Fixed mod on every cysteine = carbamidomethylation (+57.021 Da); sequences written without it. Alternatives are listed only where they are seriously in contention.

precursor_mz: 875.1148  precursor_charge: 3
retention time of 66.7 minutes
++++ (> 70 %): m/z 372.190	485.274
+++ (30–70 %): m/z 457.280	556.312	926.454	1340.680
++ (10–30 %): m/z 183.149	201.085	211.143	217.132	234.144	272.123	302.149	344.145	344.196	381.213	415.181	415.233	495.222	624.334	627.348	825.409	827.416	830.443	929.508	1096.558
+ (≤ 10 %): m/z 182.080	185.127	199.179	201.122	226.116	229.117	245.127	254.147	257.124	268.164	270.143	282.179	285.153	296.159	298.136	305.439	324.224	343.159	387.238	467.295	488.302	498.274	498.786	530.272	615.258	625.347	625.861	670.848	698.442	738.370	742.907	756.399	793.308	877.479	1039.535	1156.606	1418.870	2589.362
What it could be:
1) Q[-17.0265]FLLAAEAIDDIPFGITSNSGVFSK (70%)
2) something unlisted (30%)
Precursor neutral mass: 2622.323 Da
Fragment ions:
- y(2), 234.144
- y(3), 381.213
- y(6), 624.334
- y(7), 738.370
- y(8), 825.409
- y(9), 926.454
- y(10), 1039.535
- y(11), 1096.558
- y(13), 1340.680
- y(13)++, 670.848
- b(3), 372.190
- b(4), 485.274
- b(5), 556.312
- b(6), 627.348
- a(3), 344.196
- a(4), 457.280
- int. IP-CO, 183.149
- int. LA, 185.127
- int. AE, 201.085
- int. ID-CO, 201.122
- int. IP, 211.143
- int. PF-CO, 217.132
- int. ID, 229.117
- int. PF, 245.127
- int. AAE, 272.123
- int. PFG, 302.149
- int. AAEA, 343.159
- int. IDD, 344.145
- int. AIDD, 415.181
- int. IPFG, 415.233

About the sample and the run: Peptides were produced with trypsin as the protease. For these spectra the fragmentation method was HCD.